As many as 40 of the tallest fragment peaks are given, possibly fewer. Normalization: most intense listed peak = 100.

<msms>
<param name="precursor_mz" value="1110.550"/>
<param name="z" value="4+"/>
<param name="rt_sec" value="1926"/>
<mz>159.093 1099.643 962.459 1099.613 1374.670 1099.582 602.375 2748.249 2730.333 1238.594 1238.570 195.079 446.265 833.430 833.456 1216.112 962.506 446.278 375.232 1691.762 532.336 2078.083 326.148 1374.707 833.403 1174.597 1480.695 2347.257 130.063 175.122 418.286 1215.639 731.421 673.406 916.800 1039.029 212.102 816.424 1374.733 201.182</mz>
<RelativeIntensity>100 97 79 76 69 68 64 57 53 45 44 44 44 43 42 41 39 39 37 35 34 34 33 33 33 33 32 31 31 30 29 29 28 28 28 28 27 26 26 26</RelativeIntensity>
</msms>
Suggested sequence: [iTRAQ8plex]-LNAQRPDNRIESEGGYIETWNPNNQEFEC[Carbamidomethyl]AGVALSR
Estimated probability: 45%
Could also be: [iTRAQ8plex]-LNAQRPDNRLESEGGYIETWNPNNQEFEC[Carbamidomethyl]AGVALSR - 45%
I/L variants: identical fragment masses.
Measured neutral mass: 4438.171 Da
Matched peaks (best match): 159.093 = Imm-W, 175.122 = y1+, 212.102 = int NP, 326.148 = int NPN, 375.232 = y3+, 446.278 = y4+, 532.336 = b2+, 673.406 = y7+, 731.421 = b4+, 833.430 = y8+, 916.800 = b21+++, 962.459 = y9+, 962.506 = b15-H2O++, 1099.613 = b7+, 1215.639 = b19-H2O++, 1216.112 = b19-NH3++, 1238.594 = y11+, 1374.670 = b21++, 1480.695 = y13+, 1691.762 = y15+, 2730.333 = b21-H2O+

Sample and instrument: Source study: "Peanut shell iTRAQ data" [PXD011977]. The sample material stems from Arachis hypogaea. Recorded for this sample: run type: fraction series; material: shell; extract: high-pH reversed-phase peptide fraction; itraq channels: mixed treatment conditions. Proteolysis: trypsin. The instrument was TripleTOF 5600.